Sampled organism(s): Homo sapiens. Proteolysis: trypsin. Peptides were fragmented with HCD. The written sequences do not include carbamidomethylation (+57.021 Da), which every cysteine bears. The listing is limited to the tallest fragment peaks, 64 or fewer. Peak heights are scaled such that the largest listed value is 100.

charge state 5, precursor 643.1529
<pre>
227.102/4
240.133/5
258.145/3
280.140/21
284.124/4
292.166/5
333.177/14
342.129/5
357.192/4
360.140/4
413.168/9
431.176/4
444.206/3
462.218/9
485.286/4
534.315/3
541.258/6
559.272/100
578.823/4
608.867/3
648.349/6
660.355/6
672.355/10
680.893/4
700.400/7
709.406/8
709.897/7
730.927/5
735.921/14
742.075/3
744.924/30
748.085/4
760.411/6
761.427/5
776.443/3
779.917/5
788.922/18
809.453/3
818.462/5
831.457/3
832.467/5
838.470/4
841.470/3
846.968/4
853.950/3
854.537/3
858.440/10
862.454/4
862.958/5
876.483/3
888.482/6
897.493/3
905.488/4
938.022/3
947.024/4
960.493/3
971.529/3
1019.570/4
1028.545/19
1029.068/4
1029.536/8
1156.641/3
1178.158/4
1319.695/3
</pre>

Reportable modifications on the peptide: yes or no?
None.

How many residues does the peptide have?
A total of 29 residues.

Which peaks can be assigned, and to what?
PE internal 227.102, y2-H2O 258.145, y5^2 280.140, PEG internal 284.124, YK internal 292.166, y3 333.177, b3-H2O 342.129, GLW internal 357.192, b3 360.140, PEGE internal 413.168, y4-H2O 444.206, y4 462.218, KGLW internal 485.286, y5-H2O 541.258, y5 559.272, y10^2 578.823, b10^2 608.867, y11^2 660.355, y6 672.355, b12^2 680.893, b13-H2O^2 700.400, b13^2 709.406, y12^2 709.897, b14-H2O^2 735.921, b14^2 744.924, y13^2 760.411, y14-H2O^2 779.917, y14^2 788.922, b15-H2O^2 809.453, b15^2 818.462, b16^2 846.968, y15-NH3^2 853.950, y7 858.440, y15^2 862.454, y15^2 13C 862.958, b7 876.483, b17-H2O^2 888.482, b17^2 897.493, b18-H2O^2 938.022, b18^2 947.024, y8 971.529, y9 1028.545, y10 1156.641, y11 1319.695

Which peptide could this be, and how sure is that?
#1 ETEFKKIKVLGSGAFGTVYKGLWIPEGEK (99%)